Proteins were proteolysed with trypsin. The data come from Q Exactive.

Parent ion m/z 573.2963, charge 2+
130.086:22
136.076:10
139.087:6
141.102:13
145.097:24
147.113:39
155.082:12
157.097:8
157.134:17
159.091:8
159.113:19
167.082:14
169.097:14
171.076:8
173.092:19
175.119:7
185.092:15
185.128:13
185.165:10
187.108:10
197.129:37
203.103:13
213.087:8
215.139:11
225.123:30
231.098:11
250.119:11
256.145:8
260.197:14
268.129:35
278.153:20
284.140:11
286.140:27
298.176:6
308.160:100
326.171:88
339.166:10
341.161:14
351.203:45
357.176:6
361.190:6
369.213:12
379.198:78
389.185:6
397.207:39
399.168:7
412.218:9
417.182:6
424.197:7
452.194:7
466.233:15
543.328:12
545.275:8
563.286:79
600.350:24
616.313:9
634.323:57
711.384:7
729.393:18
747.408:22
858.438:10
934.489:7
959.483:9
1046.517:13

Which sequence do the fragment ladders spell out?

The precursor, m/z 573.2963 with charge state 2+, has neutral mass 1144.578 Da.

y fragments, read from the C-terminus, starting with one water and one proton (19.018):
y1 147.113: +128.095 = K
y2 260.197: +113.084 = L/I
y4 543.328: +283.131 = a mass that would fit P + W
y5 600.350: +57.022 = G
y6 729.393: +129.043 = E
y7 858.438: +129.045 = E
y8 959.483: +101.045 = T
y9 1046.517: +87.034 = S
Whole peptide (MH+) minus the last y ion: 99.07 = V

Sequence with mass gaps: VSTEEG[283.131]LK. L = Leu or Ile.

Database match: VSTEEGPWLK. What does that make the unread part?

Gap 283.131 -> PW (283.132)
Total: 1144.576 Da calculated, 1144.578 Da from the precursor.

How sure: 99%
Peaks accounted for: y1-NH3 (130.086), y1 (147.113), imm(W) (159.091), a2 (159.113), b2-H2O (169.097), b2 (187.108), y2 (260.197), y4 (543.328), y5 (600.350), y6-H2O (711.384), y6 (729.393), y7 (858.438), y8 (959.483), y9 (1046.517)